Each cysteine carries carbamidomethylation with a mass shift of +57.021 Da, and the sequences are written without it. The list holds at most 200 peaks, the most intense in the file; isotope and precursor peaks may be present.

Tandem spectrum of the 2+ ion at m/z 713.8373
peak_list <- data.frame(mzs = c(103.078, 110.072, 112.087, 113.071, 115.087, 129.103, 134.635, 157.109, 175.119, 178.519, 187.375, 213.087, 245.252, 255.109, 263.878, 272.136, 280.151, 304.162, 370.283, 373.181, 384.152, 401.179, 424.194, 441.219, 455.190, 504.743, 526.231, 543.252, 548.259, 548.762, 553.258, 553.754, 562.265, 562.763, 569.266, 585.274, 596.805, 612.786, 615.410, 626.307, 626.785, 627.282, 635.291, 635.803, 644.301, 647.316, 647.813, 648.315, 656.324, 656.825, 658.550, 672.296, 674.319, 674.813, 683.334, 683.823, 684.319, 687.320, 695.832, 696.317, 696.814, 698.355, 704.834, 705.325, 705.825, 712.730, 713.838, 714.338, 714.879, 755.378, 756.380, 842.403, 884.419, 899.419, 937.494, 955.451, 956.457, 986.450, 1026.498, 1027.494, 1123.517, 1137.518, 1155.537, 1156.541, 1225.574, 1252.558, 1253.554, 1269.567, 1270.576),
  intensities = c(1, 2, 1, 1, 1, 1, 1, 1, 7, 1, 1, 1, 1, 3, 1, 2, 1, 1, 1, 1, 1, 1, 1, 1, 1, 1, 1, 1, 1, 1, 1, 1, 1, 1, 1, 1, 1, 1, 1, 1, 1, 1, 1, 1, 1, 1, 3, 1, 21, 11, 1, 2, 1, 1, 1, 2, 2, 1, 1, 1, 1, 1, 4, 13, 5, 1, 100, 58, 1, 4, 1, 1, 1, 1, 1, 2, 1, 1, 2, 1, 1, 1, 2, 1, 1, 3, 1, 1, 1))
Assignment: no reliable match

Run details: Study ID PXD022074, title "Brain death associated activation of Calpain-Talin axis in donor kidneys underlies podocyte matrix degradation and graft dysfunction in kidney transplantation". Sampled organism(s): Homo sapiens. Sample details: run type: fraction series; material: kidney cortex biopsy, pooled; fraction: gel slice 10. Cleavage enzyme: trypsin. Instrument used: Q Exactive HF.